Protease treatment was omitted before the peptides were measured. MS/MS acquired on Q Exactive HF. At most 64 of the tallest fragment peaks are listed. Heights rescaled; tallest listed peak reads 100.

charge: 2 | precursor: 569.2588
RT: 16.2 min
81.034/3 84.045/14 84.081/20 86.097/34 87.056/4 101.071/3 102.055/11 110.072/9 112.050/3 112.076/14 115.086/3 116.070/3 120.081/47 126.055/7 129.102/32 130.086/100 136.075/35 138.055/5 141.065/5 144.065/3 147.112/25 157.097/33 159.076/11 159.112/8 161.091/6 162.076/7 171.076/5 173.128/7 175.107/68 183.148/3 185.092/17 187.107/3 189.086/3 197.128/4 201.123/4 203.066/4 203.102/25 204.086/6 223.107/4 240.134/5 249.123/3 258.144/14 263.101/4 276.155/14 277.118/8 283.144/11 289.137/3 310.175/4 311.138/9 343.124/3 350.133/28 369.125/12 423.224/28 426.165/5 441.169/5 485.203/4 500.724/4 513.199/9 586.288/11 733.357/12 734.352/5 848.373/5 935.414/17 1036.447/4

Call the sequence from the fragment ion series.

Precursor m/z 569.2588 at 2+ works out to 1136.503 Da neutral mass.

The y ladder begins at 19.018 (water plus a proton) and is read from the C-terminus:
y1 147.112: +128.094 = K
y2 276.155: +129.043 = E
y3 423.224: +147.069 = F
y4 586.288: +163.064 = Y
y5 733.357: +147.069 = F
y6 848.373: +115.016 = D
y7 935.414: +87.041 = S
y8 1036.447: +101.033 = T
From the last y ion up to MH+: 101.06 = T

TTSDFYFEK matches; calculated mass 1136.503 Da.

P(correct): 0.99
Peaks accounted for:
m/z 147.112: y1+
m/z 276.155: y2+
m/z 423.224: y3+
m/z 586.288: y4+
m/z 733.357: y5+
m/z 848.373: y6+
m/z 935.414: y7+
m/z 1036.447: y8+
m/z 203.102: b2+
m/z 129.102: y1-H2O+
m/z 130.086: y1-NH3+
m/z 258.144: y2-H2O+
m/z 185.092: b2-H2O+
m/z 175.107: a2+
m/z 161.091: internal-TS-CO
m/z 171.076: internal-TS-H2O
m/z 189.086: internal-TS
m/z 203.066: internal-SD
m/z 249.123: internal-FE-CO
m/z 263.101: internal-DF
m/z 277.118: internal-FE
m/z 283.144: internal-FY-CO
m/z 311.138: internal-FY
m/z 350.133: internal-SDF
m/z 426.165: internal-DFY
m/z 513.199: internal-SDFY
m/z 84.045: Imm-E-H2O
m/z 84.081: Imm-K-NH3
m/z 102.055: Imm-E
m/z 120.081: Imm-F
m/z 136.075: Imm-Y